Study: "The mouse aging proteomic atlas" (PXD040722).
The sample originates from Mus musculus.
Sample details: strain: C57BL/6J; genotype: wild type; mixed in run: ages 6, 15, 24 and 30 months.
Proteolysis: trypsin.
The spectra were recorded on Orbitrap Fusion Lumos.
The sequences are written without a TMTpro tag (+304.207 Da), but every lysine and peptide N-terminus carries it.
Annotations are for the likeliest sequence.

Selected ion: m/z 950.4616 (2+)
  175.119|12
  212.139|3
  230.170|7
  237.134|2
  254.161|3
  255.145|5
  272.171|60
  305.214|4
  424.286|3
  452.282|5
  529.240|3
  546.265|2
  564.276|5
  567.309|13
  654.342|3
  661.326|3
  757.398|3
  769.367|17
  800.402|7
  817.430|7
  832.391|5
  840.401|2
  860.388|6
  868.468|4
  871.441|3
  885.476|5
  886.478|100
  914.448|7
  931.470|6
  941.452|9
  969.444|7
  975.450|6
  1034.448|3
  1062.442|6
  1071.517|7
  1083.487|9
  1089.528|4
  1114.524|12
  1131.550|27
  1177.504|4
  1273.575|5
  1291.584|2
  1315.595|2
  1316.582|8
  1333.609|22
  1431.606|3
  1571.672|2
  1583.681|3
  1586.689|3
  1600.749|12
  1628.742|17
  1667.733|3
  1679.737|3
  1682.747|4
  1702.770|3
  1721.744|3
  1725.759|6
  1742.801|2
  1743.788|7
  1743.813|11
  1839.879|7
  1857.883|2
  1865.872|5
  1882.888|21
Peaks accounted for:
y(1) +R: 175.119
y(2) +P: 272.171
y(4) +YE: 564.276
y(6) +PR: 817.430
y(7) +N: 931.470
y(9) +AE: 1131.550
y(11) +SD: 1333.609
b(1) +F: 452.282
b(2) +D: 567.309
b(3) +S: 654.342
b(4) +D: 769.367
b(5) +A: 840.401
b(6) +E: 969.444
b(7) +N: 1083.487
b(11): 1628.742
y(2)-H2O: 254.161
y(2)-NH3: 255.145
y(4)-H2O: 546.265
y(6)-NH3: 800.402
y(7)-NH3: 914.448
y(9)-NH3: 1114.524
y(11)-H2O: 1315.595
y(11)-NH3: 1316.582
y(12)-NH3: 1431.606
a(1): 424.286
a(11): 1600.749
precursor-H2O 2+: 941.452
intact tag: 305.214
Interpretation: FDSDAENPRYEPR [0.99]
Modifications: only the fixed ones; Formula: C76[13C]7H123N21[15N]2O28; Calculated monoisotopic mass: 1898.9083 Da; Matched intensity: 52%; Residues the ladder does not order: P8-R9, Y10-E11